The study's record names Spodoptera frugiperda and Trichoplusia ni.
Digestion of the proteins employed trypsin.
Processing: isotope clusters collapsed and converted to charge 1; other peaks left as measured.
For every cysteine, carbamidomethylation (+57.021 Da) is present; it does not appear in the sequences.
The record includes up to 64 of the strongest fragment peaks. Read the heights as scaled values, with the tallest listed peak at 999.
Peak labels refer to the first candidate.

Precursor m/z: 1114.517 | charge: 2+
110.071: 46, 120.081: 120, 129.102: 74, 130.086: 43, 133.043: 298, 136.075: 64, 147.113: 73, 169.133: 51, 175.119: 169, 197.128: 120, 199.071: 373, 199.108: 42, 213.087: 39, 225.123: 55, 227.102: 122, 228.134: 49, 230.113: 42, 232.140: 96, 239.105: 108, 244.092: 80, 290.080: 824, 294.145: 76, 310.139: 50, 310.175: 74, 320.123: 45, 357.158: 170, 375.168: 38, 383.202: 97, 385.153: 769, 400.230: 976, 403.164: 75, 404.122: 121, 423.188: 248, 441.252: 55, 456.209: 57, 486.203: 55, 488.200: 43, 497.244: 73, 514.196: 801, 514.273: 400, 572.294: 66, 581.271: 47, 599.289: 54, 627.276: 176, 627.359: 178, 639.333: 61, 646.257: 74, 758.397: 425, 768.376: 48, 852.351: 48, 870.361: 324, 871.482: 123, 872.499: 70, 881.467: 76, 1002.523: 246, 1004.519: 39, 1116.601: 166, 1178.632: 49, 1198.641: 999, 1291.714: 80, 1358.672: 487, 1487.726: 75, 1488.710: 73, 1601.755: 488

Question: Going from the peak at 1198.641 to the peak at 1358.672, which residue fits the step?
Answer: The spacing of 160.031 matches cysteine (C) with carbamidomethylation, whose residue mass is 160.031.

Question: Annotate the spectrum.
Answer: 175.119 (y1 +R), 232.140 (y2 +G), 400.230 (y4 +PA), 514.273 (y5 +N), 627.359 (y6 +L), 758.397 (y7 +M), 871.482 (y8 +L), 1002.523 (y9 +M), 1198.641 (y11 +PV), 1358.672 (y12 +C), 1487.726 (y13 +E), 1601.755 (y14 +N), 225.123 (b2 +(pyro)-QI), 385.153 (b3 +C), 514.196 (b4 +E), 627.276 (b5 +I), 870.361 (b7 +NE), 383.202 (y4-NH3), 497.244 (y5-NH3), 852.351 (b7-H2O), 197.128 (a2), 357.158 (a3), 486.203 (a4), 599.289 (a5), 228.134 (int. IN), 244.092 (int. NE), 290.080 (int. CE), 403.164 (int. ICE), 404.122 (int. NEC), 441.252 (int. PVML), 488.200 (int. CPVM), 572.294 (int. PVMLM), 133.043 (imm. C(cam))

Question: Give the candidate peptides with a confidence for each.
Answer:
1. (pyro)-QICEINECPVMLMLNPAGR	secure, 99%

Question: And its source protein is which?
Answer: COP9 signalosome complex subunit 6 (LOC118262675, A0A2H1WXD9, Spodoptera frugiperda), residues 155 to 173.

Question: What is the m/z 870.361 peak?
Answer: For m/z 870.361, the assignment is b7: the first 7 residues (QICEINE), charge 1+.

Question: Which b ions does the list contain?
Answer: b2, b3, b4, b5 and b7.